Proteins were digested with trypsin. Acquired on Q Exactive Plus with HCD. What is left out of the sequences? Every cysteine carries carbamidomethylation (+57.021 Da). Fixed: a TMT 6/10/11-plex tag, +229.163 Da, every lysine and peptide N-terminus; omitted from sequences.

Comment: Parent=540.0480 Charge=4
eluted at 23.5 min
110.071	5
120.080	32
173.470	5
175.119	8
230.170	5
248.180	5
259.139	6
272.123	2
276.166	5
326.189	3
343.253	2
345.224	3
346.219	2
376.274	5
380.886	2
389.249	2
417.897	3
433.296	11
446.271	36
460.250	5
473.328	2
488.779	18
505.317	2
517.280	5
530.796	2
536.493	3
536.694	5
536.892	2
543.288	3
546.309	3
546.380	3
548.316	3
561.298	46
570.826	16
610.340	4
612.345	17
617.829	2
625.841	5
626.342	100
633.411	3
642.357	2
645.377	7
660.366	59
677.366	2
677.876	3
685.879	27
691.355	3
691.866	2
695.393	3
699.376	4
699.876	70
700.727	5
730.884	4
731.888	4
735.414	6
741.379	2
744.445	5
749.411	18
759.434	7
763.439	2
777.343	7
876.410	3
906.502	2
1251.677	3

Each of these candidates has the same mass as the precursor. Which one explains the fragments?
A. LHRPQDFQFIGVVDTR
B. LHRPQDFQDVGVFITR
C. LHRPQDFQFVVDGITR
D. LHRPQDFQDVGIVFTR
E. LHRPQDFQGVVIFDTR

It is C, LHRPQDFQFVVDGITR. Counting the matched b and y ions gives 11 for A, 10 for B, 16 for C, 9 for D and 9 for E.

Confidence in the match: secure
Fragment ions: [(626.342, "b8++"), (699.876, "b9++"), (660.366, "y6"), (561.298, "y5"), (446.271, "y4"), (120.080, "imm(F)"), (749.411, "b10++"), (488.779, "b6++"), (175.119, "y1"), (759.434, "y7"), (259.139, "y2-NH3"), (230.170, "intact tag"), (276.166, "y2"), (110.071, "imm(H)"), (417.897, "b8+++"), (1251.677, "b8"), (326.189, "b6+++"), (543.288, "y5-H2O"), (389.249, "y3"), (617.829, "b8-NH3++"), (642.357, "y6-H2O"), (906.502, "y8"), (272.123, "internal VDG"), (343.253, "b1")]